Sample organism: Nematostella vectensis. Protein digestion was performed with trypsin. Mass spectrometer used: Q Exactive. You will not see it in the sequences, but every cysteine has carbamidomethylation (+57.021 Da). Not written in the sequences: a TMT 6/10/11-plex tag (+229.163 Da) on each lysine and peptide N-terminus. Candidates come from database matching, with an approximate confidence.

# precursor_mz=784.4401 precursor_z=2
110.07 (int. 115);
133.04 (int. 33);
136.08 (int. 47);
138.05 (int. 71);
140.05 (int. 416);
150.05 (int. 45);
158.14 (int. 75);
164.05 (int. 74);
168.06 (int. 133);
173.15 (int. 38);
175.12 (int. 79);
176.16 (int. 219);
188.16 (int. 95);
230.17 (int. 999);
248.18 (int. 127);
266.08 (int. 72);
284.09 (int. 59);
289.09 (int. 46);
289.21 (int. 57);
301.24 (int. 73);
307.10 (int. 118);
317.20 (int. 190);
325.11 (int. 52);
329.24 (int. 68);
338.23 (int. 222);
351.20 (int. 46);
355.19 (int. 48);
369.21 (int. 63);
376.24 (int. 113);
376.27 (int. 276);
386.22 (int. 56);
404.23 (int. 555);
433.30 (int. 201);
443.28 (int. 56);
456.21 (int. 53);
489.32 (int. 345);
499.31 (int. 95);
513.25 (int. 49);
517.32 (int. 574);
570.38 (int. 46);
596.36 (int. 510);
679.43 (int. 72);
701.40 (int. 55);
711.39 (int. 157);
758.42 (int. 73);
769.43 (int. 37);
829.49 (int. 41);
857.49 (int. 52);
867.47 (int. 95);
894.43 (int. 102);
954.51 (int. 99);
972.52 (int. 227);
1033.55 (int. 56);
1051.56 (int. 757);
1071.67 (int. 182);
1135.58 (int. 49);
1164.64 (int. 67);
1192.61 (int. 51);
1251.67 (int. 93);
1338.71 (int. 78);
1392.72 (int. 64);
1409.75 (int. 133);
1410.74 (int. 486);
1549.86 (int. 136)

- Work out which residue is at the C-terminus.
  K (lysine).

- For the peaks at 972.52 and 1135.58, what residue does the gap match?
  A difference of 163.06 is observed; it matches tyrosine (Y), residue mass 163.06.

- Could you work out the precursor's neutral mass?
  First m/z − 1.00728, then × 2: 1566.866 Da.

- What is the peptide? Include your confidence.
  SSLPSGVDYGK, 0.99

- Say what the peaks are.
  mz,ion
230.17,cleaved tag
1051.56,y8
517.32,b3
404.23,b2
596.36,y3
489.32,a3
376.27,y1
972.52,b8
433.30,y2
317.20,b1
711.39,y4
376.24,a2
954.51,y7
499.31,b3-H2O
867.47,y6
1251.67,y10
758.42,b6
1164.64,y9
289.21,a1
386.22,b2-H2O
1033.55,y8-H2O
701.40,b5
456.21,int. PSGVD
857.49,b7
1192.61,b10
1135.58,b9
355.19,int. LPSG
136.08,Imm-Y
829.49,a7

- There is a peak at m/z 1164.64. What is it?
  m/z 1164.64, ion y9, the last 9 residues (LPSGVDYGK), charge 1+.

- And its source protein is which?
  von Willebrand factor A domain-containing protein 5A (NEMVEDRAFT_v1g234280, A7RNW3), residues 777 to 787; it is shared, with other genes numbering 1.

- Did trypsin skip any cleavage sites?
  None were missed.